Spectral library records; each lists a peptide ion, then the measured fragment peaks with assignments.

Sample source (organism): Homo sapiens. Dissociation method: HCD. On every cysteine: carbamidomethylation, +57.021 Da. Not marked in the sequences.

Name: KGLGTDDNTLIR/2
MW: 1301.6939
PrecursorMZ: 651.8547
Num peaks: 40
101.072 27
101.108 17 a1+
110.071 32
120.081 45
129.103 100
130.087 15
136.076 31
147.113 31
169.097 7 b2-NH3+
175.120 53 y1+
185.092 9
186.124 13 b2+
201.123 7
212.103 8
219.149 21
228.135 6 GLG internal
247.144 7
281.088 6
471.293 44
519.737 15
560.790 6
616.387 8
642.854 30 parent-H2O++
643.348 32 parent-NH3++
644.335 7
678.334 7
728.396 16
731.406 23 y6+
735.306 8
768.391 39
815.419 6
834.374 21
846.432 17 y7+
928.422 17
947.467 14
1004.497 40 y9+
1015.509 6 b10+
1117.589 16 y10+
1118.565 7
1174.609 65 y11+
Reliability: high

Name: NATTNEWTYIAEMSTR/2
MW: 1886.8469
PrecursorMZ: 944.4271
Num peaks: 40
120.081 5
122.081 12
141.065 5
147.114 5
153.662 4
158.092 13 a2+
173.090 5 AT internal
175.119 7 y1+
181.833 4
184.071 5
185.092 12
186.087 28 b2+
269.123 11 b3-H2O+
276.167 7 y2+
357.217 6
363.197 24 y3+
388.180 6 b4+
436.694 25
450.240 6
467.190 7
494.237 39 y4+
501.211 6
614.243 10 b6-NH3+
615.231 8
623.284 29 y5+
631.268 10 b6+
679.280 7
694.319 100 y6+
807.400 58 y7+
952.020 9
970.462 81 y8+
1044.822 7
1071.507 67 y9+
1257.600 51 y10+
1386.643 8 y11+
1500.682 22 y12+
1601.740 11 y13+
1602.702 10
1603.326 8
1662.148 8
Reliability: high

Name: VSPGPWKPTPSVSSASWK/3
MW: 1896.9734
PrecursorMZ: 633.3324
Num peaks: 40
101.072 18
102.055 16
104.053 18
110.072 25
120.081 57
127.087 33
129.102 100 y1-H2O+
130.086 24 y1-NH3+
136.076 31
147.113 44 y1+
155.081 65
159.092 63 W immonium
159.113 42 a2+
175.119 31
185.092 18
187.108 30 b2+
199.108 15
213.087 20
244.166 22
256.145 23
274.187 92
284.142 31
333.192 19 y2+
341.160 24 GPW internal
410.218 21
412.234 16 PWK internal
420.225 17 y3+
438.212 15 PGPW internal
531.289 20
566.309 19 PGPWK internal
578.296 15 y5+
665.324 46 y6+
685.390 15
735.381 30 b7-NH3+
752.293 15
764.396 21 y7+
851.429 22 y8+
948.480 37 y9+
964.377 20
1146.582 46 y11+
Reliability: high

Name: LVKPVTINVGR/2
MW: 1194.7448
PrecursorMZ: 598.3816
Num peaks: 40
129.103 61
136.076 16
169.134 4 PV-CO internal
175.120 7 y1+
185.166 14 a2+
197.129 3 PV internal
202.087 5
209.093 5
213.160 12 b2+
226.120 7
228.171 3 VK internal
232.141 3 y2+
260.196 4
265.119 14
280.166 3
293.114 10
308.161 3
325.188 2
326.245 5
331.209 2 y3+
422.157 4
423.194 3
432.259 9
445.253 3 y4+
492.306 4 y9++
531.326 8
558.336 4 y5+
572.354 7
642.365 4 y6-NH3+
659.386 20 y6+
687.378 4
758.443 9
768.404 3
770.369 5
772.477 6
855.508 100 y8+
873.451 8
901.512 7
902.518 9
983.603 7 y9+
Reliability: high